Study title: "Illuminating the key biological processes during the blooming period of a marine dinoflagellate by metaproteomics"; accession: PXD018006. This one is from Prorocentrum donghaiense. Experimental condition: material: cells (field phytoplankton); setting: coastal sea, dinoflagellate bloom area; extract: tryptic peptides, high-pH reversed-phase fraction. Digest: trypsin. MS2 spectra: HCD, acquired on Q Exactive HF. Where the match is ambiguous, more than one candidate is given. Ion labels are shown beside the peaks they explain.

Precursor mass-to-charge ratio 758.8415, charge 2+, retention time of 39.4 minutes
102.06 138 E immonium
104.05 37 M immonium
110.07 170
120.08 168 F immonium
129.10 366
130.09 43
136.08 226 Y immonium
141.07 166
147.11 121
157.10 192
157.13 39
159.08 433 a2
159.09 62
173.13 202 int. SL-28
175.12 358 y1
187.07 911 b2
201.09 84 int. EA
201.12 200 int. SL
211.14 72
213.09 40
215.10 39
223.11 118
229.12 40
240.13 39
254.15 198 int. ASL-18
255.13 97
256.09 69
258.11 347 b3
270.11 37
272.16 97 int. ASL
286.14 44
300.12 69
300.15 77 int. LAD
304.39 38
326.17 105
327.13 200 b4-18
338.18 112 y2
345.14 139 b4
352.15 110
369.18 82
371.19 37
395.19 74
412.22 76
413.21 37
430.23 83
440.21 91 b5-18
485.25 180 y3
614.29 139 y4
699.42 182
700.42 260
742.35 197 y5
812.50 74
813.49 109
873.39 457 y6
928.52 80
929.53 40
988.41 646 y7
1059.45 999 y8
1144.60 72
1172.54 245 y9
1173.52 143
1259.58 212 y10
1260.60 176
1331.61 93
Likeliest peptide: GEASLADMQEFYR
Probability correct: 0.99
Mass error: +1.4 ppm | Explained intensity: 66% | Order taken from the database: G1-E2